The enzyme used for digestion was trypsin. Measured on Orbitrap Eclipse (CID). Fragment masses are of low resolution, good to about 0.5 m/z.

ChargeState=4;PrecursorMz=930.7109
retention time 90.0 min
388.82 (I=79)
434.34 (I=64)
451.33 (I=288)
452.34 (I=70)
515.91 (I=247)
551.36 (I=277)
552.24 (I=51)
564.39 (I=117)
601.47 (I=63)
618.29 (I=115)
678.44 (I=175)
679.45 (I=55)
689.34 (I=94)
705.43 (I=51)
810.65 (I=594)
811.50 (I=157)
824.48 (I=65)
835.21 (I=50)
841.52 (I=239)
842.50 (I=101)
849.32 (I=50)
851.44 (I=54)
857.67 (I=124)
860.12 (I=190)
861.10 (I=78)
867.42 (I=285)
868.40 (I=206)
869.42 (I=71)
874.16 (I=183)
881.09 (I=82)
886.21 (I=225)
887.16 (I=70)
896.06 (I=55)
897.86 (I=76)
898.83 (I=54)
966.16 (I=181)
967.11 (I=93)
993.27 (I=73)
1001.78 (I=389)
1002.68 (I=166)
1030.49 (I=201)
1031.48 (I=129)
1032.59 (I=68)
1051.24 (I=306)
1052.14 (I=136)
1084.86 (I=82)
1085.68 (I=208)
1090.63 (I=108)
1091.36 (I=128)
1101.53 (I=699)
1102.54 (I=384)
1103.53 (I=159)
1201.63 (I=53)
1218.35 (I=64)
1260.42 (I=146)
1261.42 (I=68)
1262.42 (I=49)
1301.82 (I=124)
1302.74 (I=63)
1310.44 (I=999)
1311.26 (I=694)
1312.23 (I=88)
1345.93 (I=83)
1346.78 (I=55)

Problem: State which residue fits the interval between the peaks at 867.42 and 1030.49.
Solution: The gap comes to 163.07. The residue that fits is tyrosine (Y), residue mass 163.06.

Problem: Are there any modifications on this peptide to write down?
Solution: Yep: a TMTpro tag on the N-terminus, carbamidomethylation on C4, carbamidomethylation on C15, carbamidomethylation on C22 and a TMTpro tag on K28.

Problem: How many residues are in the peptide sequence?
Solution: Residues: 28.

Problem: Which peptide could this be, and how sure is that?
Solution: (tmtpro)-VMTC(cam)AYAPSGNYVAC(cam)GGLDNIC(cam)SIYNLK(tmtpro) [0.99]

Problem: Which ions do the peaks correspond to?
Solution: 451.33 is y1, 564.39 is y2, 678.44 is y3, 841.52 is y4, 1201.63 is y7, 601.47 is y7++, 857.67 is y12++, 966.16 is y14++, 1001.78 is y15++, 1051.24 is y16++, 1218.35 is y19++, 1310.44 is y21++, 1345.93 is y22++, 867.42 is b5, 1030.49 is b6, 515.91 is b6++, 1101.53 is b7, 551.36 is b7++, 810.65 is b12++, 860.12 is b13++, 1260.42 is b21++, 824.48 is y4-NH3, 618.29 is b3-H2O, 452.34 is y1 isotope, 679.45 is y3 isotope, 842.50 is y4 isotope, 1031.48 is b6 isotope, 1102.54 is b7 isotope

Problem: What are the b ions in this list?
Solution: b5, b6, b7, b12, b13 and b21.

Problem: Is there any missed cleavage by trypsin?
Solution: None.

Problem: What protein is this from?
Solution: Guanine nucleotide-binding protein subunit beta-4 (GNB4, Q9HAV0), residues 100 to 127 (not unique: other genes encoding it, 1).

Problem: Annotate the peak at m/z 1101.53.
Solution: The peak at m/z 1101.53 is the ion b7, which here means the first 7 residues (VMTCAYA), charge 1+.